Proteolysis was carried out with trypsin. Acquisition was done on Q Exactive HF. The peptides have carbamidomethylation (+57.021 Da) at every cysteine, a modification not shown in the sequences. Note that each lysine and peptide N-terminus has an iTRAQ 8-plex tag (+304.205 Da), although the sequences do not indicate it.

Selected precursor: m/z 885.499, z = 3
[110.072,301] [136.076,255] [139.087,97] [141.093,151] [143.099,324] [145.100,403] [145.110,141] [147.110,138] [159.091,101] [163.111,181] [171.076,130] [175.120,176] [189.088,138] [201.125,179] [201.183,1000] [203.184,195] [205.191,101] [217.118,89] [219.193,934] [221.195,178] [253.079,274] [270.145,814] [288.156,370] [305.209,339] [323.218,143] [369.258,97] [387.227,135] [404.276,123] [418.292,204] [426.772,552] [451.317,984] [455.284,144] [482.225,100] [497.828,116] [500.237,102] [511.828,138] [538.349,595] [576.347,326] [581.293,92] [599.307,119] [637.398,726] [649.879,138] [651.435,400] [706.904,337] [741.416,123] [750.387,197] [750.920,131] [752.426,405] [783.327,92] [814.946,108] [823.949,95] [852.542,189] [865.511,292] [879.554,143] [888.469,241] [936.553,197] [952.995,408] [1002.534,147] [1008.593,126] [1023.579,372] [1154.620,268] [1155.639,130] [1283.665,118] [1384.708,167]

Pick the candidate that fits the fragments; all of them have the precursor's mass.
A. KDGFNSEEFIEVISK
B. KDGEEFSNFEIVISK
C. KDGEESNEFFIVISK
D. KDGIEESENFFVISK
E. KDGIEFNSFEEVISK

The answer is E, KDGIEFNSFEEVISK. The number of matched b and y ions is 11 for A, 9 for B, 9 for C, 11 for D and 18 for E.

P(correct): 0.99
Ion assignments:
m/z 369.258: b1 2+
m/z 426.772: b2 2+
m/z 451.317: y1
m/z 455.284: b3 2+
m/z 511.828: b4 2+
m/z 538.349: y2
m/z 576.347: b5 2+
m/z 649.879: b6 2+
m/z 651.435: y3
m/z 706.904: b7 2+
m/z 741.416: b8-H2O 2+
m/z 814.946: b9-H2O 2+
m/z 823.949: b9 2+
m/z 852.542: b2
m/z 879.554: y5
m/z 888.469: b10 2+
m/z 952.995: b11 2+
m/z 1002.534: b12 2+
m/z 1008.593: y6
m/z 1155.639: y7